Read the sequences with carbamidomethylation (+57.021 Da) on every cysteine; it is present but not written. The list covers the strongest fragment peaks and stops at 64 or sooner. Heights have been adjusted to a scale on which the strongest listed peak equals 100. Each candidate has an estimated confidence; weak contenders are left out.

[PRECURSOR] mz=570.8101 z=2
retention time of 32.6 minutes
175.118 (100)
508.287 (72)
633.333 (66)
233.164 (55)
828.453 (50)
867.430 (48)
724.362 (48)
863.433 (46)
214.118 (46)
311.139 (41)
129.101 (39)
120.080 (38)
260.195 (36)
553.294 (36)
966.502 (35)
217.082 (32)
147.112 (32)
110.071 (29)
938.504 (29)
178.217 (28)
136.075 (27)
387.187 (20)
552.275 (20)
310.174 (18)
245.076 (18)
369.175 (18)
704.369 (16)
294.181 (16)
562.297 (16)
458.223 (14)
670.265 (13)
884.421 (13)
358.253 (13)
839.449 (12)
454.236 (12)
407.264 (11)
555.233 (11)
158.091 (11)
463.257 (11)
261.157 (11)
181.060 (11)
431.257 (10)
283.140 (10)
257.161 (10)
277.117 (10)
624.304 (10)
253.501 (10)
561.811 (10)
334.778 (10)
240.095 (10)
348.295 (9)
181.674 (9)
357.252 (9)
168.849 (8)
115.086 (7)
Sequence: FIRTDAYVR (confidence 0.99)
Modified residues: none
Mass error: -2.7 ppm
Matched intensity: 49%
Bond coverage: 6 of 8
Protein: Retinoid isomerohydrolase (RPE65, Q16518)
Protein's organism: Homo sapiens
Observed mass: 1139.606 Da
Peak annotations:
- 120.080: F immonium
- 136.075: Y immonium
- 158.091: y1-NH3
- 175.118: y1
- 217.082: int. TD
- 233.164: a2
- 257.161: y2-NH3
- 261.157: b2
- 508.287: y4
- 562.297: prec-NH3^2+
- 633.333: b5
- 704.369: b6
- 724.362: y6
- 863.433: y7-NH3
- 867.430: b7
- 938.504: a8
- 966.502: b8

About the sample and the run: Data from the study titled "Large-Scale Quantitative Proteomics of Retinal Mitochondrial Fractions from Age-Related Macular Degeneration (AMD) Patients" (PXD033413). Origin (species): Homo sapiens. RPE pellets freeze/thawed, differential centrifugation to organelle-enriched fraction; surfactant cocktail extraction, precipitation, on-pellet tryptic digestion; nano-LC (65 cm C18, 180 min) Orbitrap Fusion Lumos DDA, HCD, 240k MS1 (IonStar label-free). The proteins were cleaved with trypsin. For these measurements the instrument was Orbitrap Fusion Lumos.